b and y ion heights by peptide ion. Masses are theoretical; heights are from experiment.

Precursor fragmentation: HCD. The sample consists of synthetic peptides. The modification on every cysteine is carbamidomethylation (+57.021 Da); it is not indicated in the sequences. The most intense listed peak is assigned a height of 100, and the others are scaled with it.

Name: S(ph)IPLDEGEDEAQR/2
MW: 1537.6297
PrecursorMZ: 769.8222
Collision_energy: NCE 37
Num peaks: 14
175.119 14 y1
281.090 2 b2
303.178 3 y2
374.215 12 y3
378.142 1 b3
503.257 25 y4
618.284 15 y5
629.781 17 y11++
747.327 9 y6
804.348 49 y7
933.391 45 y8
1048.418 100 y9
1161.502 43 y10
1258.555 25 y11

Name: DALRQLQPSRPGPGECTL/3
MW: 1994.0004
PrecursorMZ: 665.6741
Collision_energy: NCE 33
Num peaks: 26
132.102 48 y1
187.071 18 b2
233.150 50 y2
292.661 8 b5++
300.155 6 b3
349.203 11 b6++
393.180 9 y3
413.233 10 b7++
456.257 10 b4
583.325 36 b10++
584.315 33 b5
585.782 4 y11++
660.363 17 b12++
676.297 4 y6
697.399 39 b6
708.889 3 b13++
737.400 18 b14++
801.921 100 b15++
825.458 29 b7
830.371 10 y8
848.433 8 y15++
881.936 28 b16++
904.975 3 y16++
932.460 11 b17++
986.472 3 y9
1170.557 21 y11

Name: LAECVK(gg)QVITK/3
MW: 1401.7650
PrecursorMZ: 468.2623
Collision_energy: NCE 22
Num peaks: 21
147.113 8 y1
185.128 35 b2
248.160 15 y2
314.171 3 b3
361.245 17 y3
408.208 9 b6++
415.758 19 y6++
460.313 13 y4
465.293 6 y7++
472.237 6 b7++
474.202 4 b4
521.771 5 b8++
545.308 15 y8++
573.270 9 b5
588.372 24 y5
609.829 70 y9++
645.348 100 y10++
815.408 2 b6
830.509 11 y6
943.467 4 b7
1042.535 6 b8

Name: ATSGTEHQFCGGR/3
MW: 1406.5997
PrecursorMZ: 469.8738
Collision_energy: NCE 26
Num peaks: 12
173.092 15 b2
289.162 4 y3
431.193 11 y7++
449.193 7 y4
495.714 3 y8++
546.238 6 y9++
574.749 22 y10++
596.261 13 y5
618.265 100 y11++
668.789 13 y12++
724.320 10 y6
861.378 6 y7

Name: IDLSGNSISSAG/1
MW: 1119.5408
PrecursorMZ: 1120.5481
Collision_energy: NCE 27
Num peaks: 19
147.076 2 y2
229.118 8 b2
234.108 2 y3
321.140 8 y4
342.202 13 b3
429.234 18 b4
434.225 5 y5
486.256 8 b5
521.257 4 y6
600.299 41 b6
635.299 7 y7
687.331 100 b7
692.321 12 y8
779.353 14 y9
800.415 56 b8
887.447 22 b9
892.437 12 y10
974.479 11 b10
1045.516 14 b11

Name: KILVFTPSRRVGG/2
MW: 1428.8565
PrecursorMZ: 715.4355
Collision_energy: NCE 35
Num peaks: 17
242.186 32 b2
355.270 41 b3
364.712 9 y7++
388.230 23 y4
454.339 27 b4
488.770 14 y9++
538.304 18 y10++
594.846 100 y11++
599.875 14 b10++
601.407 9 b5
651.388 36 y12++
702.455 9 b6
728.416 55 y7
829.464 27 y8
976.532 59 y9
1075.601 27 y10
1188.685 27 y11

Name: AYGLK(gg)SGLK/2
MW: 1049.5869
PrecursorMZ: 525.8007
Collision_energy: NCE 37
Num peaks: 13
147.113 13 y1
235.108 19 b2
260.197 4 y2
292.129 17 b3
317.218 12 y3
380.240 8 y6++
404.250 41 y4
408.751 2 y7++
490.282 5 y8++
646.388 35 y5
759.472 22 y6
816.494 100 y7
979.557 4 y8

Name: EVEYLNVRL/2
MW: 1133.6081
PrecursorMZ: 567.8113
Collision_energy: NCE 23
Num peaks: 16
132.102 7 y1
229.118 33 b2
288.203 24 y2
358.161 18 b3
387.271 19 y3
389.235 12 y6++
453.756 9 y7++
501.314 99 y4
503.290 4 y8++
521.224 8 b4
614.398 88 y5
634.308 4 b5
777.462 82 y6
847.420 2 b7
906.504 100 y7
1003.521 3 b8

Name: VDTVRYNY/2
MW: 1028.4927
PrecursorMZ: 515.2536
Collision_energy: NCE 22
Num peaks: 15
182.081 79 y1
215.103 58 b2
296.124 7 y2
316.150 12 b3
408.206 10 y6++
415.219 2 b4
424.717 23 b7++
459.187 5 y3
571.320 9 b5
615.289 24 y4
714.357 22 y5
734.383 11 b6
815.405 100 y6
848.426 62 b7
930.432 52 y7

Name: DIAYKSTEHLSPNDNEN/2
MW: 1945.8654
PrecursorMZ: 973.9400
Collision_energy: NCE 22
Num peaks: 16
300.155 20 b3
376.146 10 y3
702.269 80 y6
786.370 30 b14++
789.301 50 y7
824.366 20 y14++
843.392 20 b15++
859.884 30 y15++
907.913 100 b16++
908.436 40 b8
916.427 20 y16++
1039.444 10 y9
1045.495 10 b9
1158.579 50 b10
1245.611 40 b11
1356.566 10 y12

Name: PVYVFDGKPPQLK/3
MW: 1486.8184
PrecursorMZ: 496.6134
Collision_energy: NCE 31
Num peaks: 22
147.113 14 y1
197.128 27 b2
260.197 6 y2
291.684 18 y5++
360.192 20 b3
384.242 7 y7++
441.756 2 y8++
459.260 12 b4
485.308 15 y4
515.290 18 y9++
564.824 12 y10++
582.361 100 y5
606.329 7 b5
614.822 2 b11++
646.356 26 y11++
695.890 11 y12++
721.356 5 b6
767.477 10 y7
882.504 14 y8
906.472 2 b8
1029.573 21 y9
1128.641 3 y10

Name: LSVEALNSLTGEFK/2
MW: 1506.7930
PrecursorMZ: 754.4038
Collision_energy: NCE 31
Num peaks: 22
147.113 9 y1
201.123 50 b2
294.181 32 y2
300.192 7 b3
423.224 5 y3
429.234 12 b4
480.245 33 y4
500.271 13 b5
581.293 49 y5
604.812 1 y11++
613.356 3 b6
654.346 2 y12++
694.377 22 y6
727.398 2 b7
781.409 46 y7
814.430 1 b8
895.452 100 y8
1008.536 77 y9
1079.573 87 y10
1208.616 76 y11
1307.684 19 y12
1394.716 16 y13

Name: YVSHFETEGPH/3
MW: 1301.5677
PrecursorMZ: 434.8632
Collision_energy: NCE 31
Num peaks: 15
156.077 100 y1
253.130 25 y2
263.139 4 b2
310.151 29 y3
439.194 8 y4
477.209 39 y8++
487.230 2 b4
497.219 1 b8++
520.725 40 y9++
540.241 17 y5
570.259 19 y10++
669.284 15 y6
763.341 1 b6
816.352 39 y7
953.411 2 y8

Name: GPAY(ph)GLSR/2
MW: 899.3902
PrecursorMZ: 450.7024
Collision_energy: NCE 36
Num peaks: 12
155.081 44 b2
175.119 18 y1
226.119 14 b3
262.151 13 y2
373.665 2 y6++
375.235 5 y3
422.192 39 y7++
432.257 35 y4
469.148 3 b4
675.286 50 y5
746.323 100 y6
843.376 1 y7